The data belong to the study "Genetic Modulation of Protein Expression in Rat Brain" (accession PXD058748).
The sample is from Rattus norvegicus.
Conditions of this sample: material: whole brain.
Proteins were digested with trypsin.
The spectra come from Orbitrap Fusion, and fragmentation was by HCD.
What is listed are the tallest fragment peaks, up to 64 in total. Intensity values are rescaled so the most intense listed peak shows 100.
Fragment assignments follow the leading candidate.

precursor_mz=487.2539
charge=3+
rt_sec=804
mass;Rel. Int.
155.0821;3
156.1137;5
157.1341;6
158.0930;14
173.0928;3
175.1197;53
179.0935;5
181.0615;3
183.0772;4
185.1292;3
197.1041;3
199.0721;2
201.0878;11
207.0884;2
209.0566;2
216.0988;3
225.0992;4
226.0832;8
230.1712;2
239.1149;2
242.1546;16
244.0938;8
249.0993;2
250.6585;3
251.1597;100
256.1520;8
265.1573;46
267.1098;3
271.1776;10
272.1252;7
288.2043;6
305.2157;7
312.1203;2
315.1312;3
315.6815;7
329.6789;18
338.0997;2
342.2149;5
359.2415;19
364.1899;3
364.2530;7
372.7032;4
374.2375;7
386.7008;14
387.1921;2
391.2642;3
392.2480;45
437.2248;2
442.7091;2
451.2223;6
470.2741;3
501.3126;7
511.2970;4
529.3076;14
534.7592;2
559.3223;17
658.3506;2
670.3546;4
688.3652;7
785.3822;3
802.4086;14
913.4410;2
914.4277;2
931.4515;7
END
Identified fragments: 175.1197 -> y1 +R | 288.2043 -> y2 +L | 359.2415 -> y3 +A | 559.3223 -> y5 +AE | 688.3652 -> y6 +E | 802.4086 -> y7 +N | 931.4515 -> y8 +E | 534.7592 -> y9^2 +H | 392.2480 -> b1 +[TMTpro]-S | 529.3076 -> b2 +H | 265.1573 -> b2^2 | 658.3506 -> b3 +E | 329.6789 -> b3^2 | 386.7008 -> b4^2 +N | 451.2223 -> b5^2 +E | 158.0930 -> y1-NH3 | 271.1776 -> y2-NH3 | 342.2149 -> y3-NH3 | 470.2741 -> y4-H2O | 670.3546 -> y6-H2O | 785.3822 -> y7-NH3 | 913.4410 -> y8-H2O | 914.4277 -> y8-NH3 | 511.2970 -> b2-H2O | 256.1520 -> b2-H2O^2 | 442.7091 -> b5-NH3^2 | 364.2530 -> a1 | 501.3126 -> a2 | 157.1341 -> internal-AL-CO | 173.0928 -> internal-EA-CO | 183.0772 -> internal-EA-H2O | 185.1292 -> internal-AL | 201.0878 -> internal-EA | 216.0988 -> internal-EN-CO | 226.0832 -> internal-EN-H2O | 239.1149 -> internal-HE-CO | 244.0938 -> internal-EN | 249.0993 -> internal-HE-H2O | 267.1098 -> internal-HE | 272.1252 -> internal-AEA | 315.1312 -> internal-NEA | 305.2157 -> whole tag
Call: [TMTpro]-SHENEAEALR
Conf.: 99%
Modified residues: a TMTpro tag on the N-terminus
Molecular formula: C54[13C]7H99N17[15N]2O22
Intensity explained: 69%
Bond coverage: 8 of 9
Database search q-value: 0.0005
Taxon: Rattus norvegicus
Measured neutral mass: 1458.740 Da
Order taken from the database: A6-E7